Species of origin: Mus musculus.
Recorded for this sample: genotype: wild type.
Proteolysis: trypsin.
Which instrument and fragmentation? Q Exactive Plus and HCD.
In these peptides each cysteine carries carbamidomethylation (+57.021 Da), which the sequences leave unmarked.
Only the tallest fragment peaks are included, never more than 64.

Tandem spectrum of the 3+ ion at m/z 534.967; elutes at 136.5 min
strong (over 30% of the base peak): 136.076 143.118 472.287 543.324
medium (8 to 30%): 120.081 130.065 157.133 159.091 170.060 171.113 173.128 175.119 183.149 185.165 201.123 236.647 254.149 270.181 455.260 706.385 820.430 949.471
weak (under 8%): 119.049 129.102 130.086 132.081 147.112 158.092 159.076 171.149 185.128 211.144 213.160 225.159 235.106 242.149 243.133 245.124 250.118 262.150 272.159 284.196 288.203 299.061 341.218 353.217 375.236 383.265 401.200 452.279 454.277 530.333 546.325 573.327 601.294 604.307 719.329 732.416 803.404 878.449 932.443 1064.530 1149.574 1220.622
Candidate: GLVIASLENYAPLSR [99%]
Modified residues: none
Backbone bonds with an ion: 11 of 14
From protein: Cytochrome b-c1 complex subunit 2, mitochondrial (Uqcrc2, Q9DB77)
Organism: Mus musculus
Measured neutral mass: 1601.879 Da
Termini: one end was not made by the enzyme
Stretches of unproven order: G1-L2, A5-L7
Explained peaks: y1+ at 175.119; y2+ at 262.150; y3+ at 375.236; y4+ at 472.287; y4++ at 236.647; y5+ at 543.324; y6+ at 706.385; y7+ at 820.430; y8+ at 949.471; y11+ at 1220.622; b2+ at 171.113; b3+ at 270.181; b4+ at 383.265; y1-NH3+ at 158.092; y2-NH3+ at 245.124; y4-H2O+ at 454.277; y4-NH3+ at 455.260; y7-NH3+ at 803.404; y8-NH3+ at 932.443; a2+ at 143.118; int(IA-CO) at 157.133; int(AS) at 159.076; int(SL-CO) at 173.128; int(PL-CO) at 183.149; int(IA) at 185.128; int(LV-CO) at 185.165; int(SL) at 201.123; int(PL) at 211.144; int(LV) at 213.160; int(YA) at 235.106; int(LE) at 243.133; int(IAS-H2O) at 254.149; int(IAS) at 272.159; int(VIA) at 284.196; int(ASLE) at 401.200; imm(Y) at 136.076